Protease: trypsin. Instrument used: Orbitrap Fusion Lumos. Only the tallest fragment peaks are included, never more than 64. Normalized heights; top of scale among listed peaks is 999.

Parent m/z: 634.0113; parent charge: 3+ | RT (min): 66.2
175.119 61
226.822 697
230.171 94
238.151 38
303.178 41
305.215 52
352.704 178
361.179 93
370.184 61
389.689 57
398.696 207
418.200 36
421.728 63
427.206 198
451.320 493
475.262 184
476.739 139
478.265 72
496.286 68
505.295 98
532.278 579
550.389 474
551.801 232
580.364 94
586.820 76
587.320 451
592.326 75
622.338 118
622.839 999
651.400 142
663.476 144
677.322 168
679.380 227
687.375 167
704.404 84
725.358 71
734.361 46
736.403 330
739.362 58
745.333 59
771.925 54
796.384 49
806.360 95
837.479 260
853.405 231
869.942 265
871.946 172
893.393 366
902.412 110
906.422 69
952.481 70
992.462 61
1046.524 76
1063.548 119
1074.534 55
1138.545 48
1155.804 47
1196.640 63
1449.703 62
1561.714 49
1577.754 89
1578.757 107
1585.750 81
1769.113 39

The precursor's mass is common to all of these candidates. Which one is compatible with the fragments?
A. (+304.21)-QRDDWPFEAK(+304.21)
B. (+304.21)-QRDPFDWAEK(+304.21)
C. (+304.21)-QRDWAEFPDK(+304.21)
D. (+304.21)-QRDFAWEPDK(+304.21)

Answer: B

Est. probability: 99%
Ions assigned: cleaved tag at 305.215 | b3^2 at 352.704 | y1 at 451.320 | b6^2 at 532.278 | y2 at 580.364 | y3 at 651.400 | b3-17 at 687.375 | b3 at 704.404 | b9^2 at 725.358 | y4 at 837.479 | b6-17 at 1046.524 | b6 at 1063.548 | b9 at 1449.703
Probably mixed in: (+304.21)-AESM(+15.99)GGVADVLVK(+304.21), 3+, precursor 634.03. Ions: b2 at 505.295 | y2 at 550.389 | b3 at 592.326 | y3 at 663.476 | b4 at 739.362 | b5 at 796.384 | b6 at 853.405 | b9 at 1138.545